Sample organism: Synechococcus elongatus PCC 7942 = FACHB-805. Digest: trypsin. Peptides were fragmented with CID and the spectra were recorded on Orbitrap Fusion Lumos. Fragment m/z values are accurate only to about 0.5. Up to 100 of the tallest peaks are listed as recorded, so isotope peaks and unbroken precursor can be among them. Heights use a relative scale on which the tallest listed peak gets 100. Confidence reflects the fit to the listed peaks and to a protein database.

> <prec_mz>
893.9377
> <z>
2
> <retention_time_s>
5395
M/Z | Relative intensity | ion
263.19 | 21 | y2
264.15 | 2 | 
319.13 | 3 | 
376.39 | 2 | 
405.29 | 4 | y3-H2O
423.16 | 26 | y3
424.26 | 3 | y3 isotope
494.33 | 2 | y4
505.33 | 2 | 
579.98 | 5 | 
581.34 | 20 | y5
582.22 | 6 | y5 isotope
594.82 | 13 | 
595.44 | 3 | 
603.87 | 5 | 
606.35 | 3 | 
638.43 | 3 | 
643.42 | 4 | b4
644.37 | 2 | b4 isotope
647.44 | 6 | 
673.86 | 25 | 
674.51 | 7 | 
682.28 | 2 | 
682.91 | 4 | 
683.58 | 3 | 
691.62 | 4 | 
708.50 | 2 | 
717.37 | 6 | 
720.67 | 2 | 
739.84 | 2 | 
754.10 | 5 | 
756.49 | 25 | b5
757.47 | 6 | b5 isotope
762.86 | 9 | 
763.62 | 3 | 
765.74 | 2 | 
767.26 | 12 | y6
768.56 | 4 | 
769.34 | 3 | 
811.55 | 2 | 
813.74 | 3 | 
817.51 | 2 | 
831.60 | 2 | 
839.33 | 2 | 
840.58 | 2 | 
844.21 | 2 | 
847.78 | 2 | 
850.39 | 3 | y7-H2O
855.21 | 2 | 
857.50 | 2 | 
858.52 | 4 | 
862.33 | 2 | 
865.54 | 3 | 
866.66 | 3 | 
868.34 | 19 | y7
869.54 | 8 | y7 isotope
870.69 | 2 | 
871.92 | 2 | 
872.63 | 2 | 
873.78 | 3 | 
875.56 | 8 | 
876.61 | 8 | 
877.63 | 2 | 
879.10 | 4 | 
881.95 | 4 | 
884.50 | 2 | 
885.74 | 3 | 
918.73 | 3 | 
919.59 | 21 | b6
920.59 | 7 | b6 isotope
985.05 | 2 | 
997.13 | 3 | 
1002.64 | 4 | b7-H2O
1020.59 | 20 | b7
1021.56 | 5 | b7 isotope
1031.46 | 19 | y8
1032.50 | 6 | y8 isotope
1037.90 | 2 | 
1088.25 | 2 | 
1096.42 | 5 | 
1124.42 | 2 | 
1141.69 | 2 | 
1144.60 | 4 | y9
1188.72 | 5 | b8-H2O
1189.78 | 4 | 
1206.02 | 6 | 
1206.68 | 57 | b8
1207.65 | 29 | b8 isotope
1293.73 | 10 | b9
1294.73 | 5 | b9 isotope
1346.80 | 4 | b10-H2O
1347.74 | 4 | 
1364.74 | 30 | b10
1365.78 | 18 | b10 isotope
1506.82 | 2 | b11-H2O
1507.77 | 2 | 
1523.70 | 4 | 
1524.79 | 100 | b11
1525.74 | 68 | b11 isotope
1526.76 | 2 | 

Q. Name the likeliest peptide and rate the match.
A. (+229.16)-ANVEIYTWSAC(+57.02)PF (very high, 99%)

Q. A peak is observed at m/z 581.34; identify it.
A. m/z 581.34, ion y5, the last 5 residues (SACPF), charge 1+.